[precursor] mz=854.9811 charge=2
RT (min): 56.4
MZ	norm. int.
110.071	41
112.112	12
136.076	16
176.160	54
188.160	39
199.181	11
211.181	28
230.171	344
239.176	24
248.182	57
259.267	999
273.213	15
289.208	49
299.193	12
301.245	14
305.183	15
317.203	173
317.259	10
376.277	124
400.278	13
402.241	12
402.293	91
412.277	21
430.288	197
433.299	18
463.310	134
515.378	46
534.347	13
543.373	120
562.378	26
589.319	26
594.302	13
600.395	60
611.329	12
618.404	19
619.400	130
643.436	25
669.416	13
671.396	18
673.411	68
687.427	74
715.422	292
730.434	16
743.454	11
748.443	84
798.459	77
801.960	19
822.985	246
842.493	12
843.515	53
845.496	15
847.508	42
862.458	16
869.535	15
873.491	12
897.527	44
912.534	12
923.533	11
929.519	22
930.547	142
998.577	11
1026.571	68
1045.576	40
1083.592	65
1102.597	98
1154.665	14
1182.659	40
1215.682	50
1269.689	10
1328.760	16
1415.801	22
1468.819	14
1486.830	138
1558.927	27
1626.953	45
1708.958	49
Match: [TMT6plex]-SLLGN[Deamidated]M[Oxidation]VEGVSK[TMT6plex]
Confidence: 0.99
Next best: n/a
Modifications: a TMT 6/10/11-plex tag on the N-terminus, deamidation on N5, oxidation on M6 and a TMT 6/10/11-plex tag on K12 | Precursor mass error: -0.4 ppm | Intensity explained: 59% | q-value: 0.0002 | Protein: Large ribosomal subunit protein uL6 (rplF, P46898) | Protein positions: 71-82 | Taxon: Bacillus subtilis | Order taken from the database: none
What each peak is: 230.17 (cleaved tag); 289.21 (a_1); 317.20 (b_1); 376.28 (y_1); 402.29 (a_2); 412.28 (b_2-H2O); 430.29 (b_2); 463.31 (y_2); 515.38 (a_3); 543.37 (b_3); 562.38 (y_3); 600.40 (b_4); 619.40 (y_4); 687.43 (a_5); 715.42 (b_5); 730.43 (y_5-H2O); 748.44 (y_5); 798.46 (b_6-CH4SO); 822.99 (p-CH4SO 2+); 847.51 (y_6); 862.46 (b_6); 897.53 (b_7-CH4SO); 930.55 (y_7-CH4SO); 1026.57 (b_8-CH4SO); 1045.58 (y_8-CH4SO); 1083.59 (b_9-CH4SO); 1102.60 (y_9-CH4SO); 1182.66 (b_10-CH4SO); 1215.68 (y_10-CH4SO); 1269.69 (b_11-CH4SO); 1328.76 (y_11-CH4SO); 1708.96 (p)

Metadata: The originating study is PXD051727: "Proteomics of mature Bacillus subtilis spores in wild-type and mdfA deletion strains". Origin (species): Bacillus subtilis PY79. Enzyme: trypsin. Spectra were acquired on Orbitrap Fusion.